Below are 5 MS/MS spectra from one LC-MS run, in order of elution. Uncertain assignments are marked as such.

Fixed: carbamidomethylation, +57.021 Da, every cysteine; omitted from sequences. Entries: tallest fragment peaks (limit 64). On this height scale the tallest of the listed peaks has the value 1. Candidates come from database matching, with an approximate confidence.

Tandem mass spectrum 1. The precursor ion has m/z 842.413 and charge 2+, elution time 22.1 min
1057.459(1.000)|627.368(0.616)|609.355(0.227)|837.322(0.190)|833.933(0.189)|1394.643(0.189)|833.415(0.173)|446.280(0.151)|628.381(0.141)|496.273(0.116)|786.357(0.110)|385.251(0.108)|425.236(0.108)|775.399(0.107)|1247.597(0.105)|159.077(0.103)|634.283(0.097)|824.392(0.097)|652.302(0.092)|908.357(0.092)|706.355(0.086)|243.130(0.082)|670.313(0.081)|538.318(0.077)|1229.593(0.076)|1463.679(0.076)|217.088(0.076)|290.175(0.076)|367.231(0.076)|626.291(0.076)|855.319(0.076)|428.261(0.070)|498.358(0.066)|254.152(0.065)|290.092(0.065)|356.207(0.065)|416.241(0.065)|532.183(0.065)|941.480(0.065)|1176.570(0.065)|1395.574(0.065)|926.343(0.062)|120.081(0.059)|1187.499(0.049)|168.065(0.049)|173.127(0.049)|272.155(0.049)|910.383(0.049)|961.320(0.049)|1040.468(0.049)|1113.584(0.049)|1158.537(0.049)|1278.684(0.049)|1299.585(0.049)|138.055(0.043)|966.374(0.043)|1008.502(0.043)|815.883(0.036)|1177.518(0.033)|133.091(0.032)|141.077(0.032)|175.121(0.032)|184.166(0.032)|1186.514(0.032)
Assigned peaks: 290.175 y3 | 1057.459 y10 | 1186.514 y11 | 1299.585 y12 | 272.155 b3 | 385.251 b4 | 627.368 b6 | 1176.570 b11 | 1247.597 b12 | 1394.643 b13 | 775.399 y8-H3PO4 | 254.152 b3-H2O | 367.231 b4-H2O | 609.355 b6-H2O | 1158.537 b11-H2O | 1229.593 b12-H2O | 1463.679 b14-H2O | 833.415 precursor-H2O²⁺ | 159.077 AS internal | 120.081 imm(F)
Peptide candidates:
- LASILEPSS(ph)PTAFSAL: good, 90%
- LASILEPSSPT(ph)AFSAL: speculative, 5%

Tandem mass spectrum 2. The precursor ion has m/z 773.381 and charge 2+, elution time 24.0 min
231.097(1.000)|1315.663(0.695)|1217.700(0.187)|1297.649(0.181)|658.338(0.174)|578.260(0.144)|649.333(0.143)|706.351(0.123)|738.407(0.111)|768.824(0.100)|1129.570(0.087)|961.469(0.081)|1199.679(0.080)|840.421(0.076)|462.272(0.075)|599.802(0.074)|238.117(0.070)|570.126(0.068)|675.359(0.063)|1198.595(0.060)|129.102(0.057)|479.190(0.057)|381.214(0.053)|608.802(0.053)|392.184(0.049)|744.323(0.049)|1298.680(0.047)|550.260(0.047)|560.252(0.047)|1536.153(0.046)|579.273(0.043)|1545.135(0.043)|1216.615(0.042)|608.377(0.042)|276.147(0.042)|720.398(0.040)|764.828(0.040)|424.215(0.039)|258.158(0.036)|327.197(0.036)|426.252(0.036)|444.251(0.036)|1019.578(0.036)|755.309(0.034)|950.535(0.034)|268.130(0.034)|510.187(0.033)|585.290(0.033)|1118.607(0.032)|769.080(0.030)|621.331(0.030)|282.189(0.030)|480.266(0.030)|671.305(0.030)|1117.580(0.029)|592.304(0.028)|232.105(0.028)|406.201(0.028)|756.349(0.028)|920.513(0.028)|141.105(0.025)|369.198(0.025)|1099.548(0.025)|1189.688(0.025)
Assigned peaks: 231.097 y2 | 585.290 y6 | 840.421 y9 | 479.190 b4 | 578.260 b5 | 706.351 b6 | 961.469 b9 | 1129.570 b11 | 1216.615 b12 | 608.802 b12²⁺ | 1315.663 b13 | 658.338 b13²⁺ | 268.130 b3-H3PO4 | 381.214 b4-H3PO4 | 560.252 b5-H2O | 608.377 b6-H3PO4 | 1118.607 b12-H3PO4 | 1198.595 b12-H2O | 599.802 b12-H2O²⁺ | 1217.700 b13-H3PO4 | 1297.649 b13-H2O | 649.333 b13-H2O²⁺ | 550.260 a5
Peptide candidates:
- T(ph)PSLVKPSAPASVPD: fair, 80%
- TPS(ph)LVKPSAPASVPD: speculative, 20%

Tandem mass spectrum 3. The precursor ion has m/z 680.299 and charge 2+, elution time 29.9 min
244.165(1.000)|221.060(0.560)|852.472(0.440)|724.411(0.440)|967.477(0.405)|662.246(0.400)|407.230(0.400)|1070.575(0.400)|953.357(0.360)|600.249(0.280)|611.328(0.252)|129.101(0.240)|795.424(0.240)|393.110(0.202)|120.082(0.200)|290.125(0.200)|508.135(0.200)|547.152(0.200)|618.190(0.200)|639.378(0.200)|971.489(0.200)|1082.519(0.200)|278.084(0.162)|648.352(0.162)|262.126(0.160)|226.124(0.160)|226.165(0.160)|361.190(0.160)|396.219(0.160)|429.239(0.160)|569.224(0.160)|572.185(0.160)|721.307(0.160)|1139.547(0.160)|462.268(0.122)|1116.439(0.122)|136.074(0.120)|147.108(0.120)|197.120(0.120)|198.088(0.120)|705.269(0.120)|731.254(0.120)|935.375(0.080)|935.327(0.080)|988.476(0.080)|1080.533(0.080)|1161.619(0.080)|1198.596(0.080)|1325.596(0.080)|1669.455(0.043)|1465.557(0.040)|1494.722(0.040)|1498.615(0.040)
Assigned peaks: 244.165 y2 | 407.230 y3 | 611.328 y5 | 724.411 y6 | 852.472 y8 | 967.477 y9 | 1082.519 y10 | 1139.547 y11 | 221.060 b2 | 278.084 b3 | 393.110 b4 | 508.135 b5 | 953.357 b10 | 1116.439 b11 | 547.152 b6-H2O | 618.190 b7-H2O | 731.254 b8-H2O | 120.082 imm(F) | 136.074 imm(Y)
Peptide candidates:
- M(diox)GGDDGALGFYPK: good, 90%

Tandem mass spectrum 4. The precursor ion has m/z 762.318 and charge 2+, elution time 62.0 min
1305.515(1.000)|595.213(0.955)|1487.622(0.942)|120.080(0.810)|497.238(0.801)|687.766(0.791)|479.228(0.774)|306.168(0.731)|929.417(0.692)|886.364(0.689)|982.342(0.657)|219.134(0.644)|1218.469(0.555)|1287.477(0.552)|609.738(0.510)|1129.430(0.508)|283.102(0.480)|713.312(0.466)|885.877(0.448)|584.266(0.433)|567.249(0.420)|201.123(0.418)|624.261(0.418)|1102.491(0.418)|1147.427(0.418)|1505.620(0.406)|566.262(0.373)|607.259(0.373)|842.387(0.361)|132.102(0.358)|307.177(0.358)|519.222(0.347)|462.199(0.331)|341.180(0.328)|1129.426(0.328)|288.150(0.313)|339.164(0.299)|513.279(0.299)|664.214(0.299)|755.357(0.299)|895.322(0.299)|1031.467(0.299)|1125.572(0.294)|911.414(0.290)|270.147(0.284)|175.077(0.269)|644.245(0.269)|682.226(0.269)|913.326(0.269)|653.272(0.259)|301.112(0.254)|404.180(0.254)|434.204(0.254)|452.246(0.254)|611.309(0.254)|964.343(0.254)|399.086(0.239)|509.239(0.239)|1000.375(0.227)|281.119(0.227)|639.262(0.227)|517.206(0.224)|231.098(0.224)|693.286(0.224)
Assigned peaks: 132.102 y1 | 219.134 y2 | 306.168 y3 | 611.309 y6 | 755.357 y8 | 842.387 y9 | 929.417 y10 | 399.086 b4 | 595.213 b6 | 913.326 b10 | 1000.375 b11 | 1147.427 b12 | 1218.469 b13 | 1305.515 b14 | 201.123 y2-H2O | 911.414 y10-H2O | 301.112 b4-H3PO4 | 497.238 b6-H3PO4 | 584.266 b7-H3PO4 | 895.322 b10-H2O | 982.342 b11-H2O | 1129.426 b12-H2O | 1287.477 b14-H2O | 120.080 imm(F)
Peptide candidates:
- SGSS(ph)PVSSGSSFASSL: fair, 80%
- SGS(ph)SPVSSGSSFASSL: speculative, 10%
- S(ph)GSSPVSSGSSFASSL: speculative, 10%

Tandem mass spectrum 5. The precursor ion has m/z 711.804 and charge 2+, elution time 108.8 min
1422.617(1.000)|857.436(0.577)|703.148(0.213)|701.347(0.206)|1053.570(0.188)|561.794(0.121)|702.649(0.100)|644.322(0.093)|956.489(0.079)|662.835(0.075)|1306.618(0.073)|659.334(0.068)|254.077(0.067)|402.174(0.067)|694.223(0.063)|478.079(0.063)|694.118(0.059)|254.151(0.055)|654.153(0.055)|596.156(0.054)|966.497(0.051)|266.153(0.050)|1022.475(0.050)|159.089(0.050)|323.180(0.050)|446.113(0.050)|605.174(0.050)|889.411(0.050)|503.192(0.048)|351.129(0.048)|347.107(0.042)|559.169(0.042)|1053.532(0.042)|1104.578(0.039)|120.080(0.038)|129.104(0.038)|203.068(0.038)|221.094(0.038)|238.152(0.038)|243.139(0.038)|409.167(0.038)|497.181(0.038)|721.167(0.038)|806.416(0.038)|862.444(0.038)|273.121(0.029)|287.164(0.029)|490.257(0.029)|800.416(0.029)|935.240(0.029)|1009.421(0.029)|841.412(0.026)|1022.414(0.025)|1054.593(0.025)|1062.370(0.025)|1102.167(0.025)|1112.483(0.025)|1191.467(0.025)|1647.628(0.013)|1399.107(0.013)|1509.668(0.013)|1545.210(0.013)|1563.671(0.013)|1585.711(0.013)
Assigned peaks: 644.322 y5 | 701.347 y6 | 800.416 y7 | 857.436 y8 | 956.489 y9 | 1053.570 y10 | 203.068 b2 | 561.794 y11-H3PO4²⁺ | 889.411 b10-H3PO4 | 662.835 precursor-H3PO4²⁺ | 1422.617 precursor | 254.151 PVG internal | 120.080 imm(F)
Peptide candidates:
- DSS(ph)PVGVGAHFNR: good, 90%

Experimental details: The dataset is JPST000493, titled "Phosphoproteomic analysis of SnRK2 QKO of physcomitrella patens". Recorded for this sample: organism: Physcomitrella patens. Cleaved with trypsin. Instrument | TripleTOF 5600.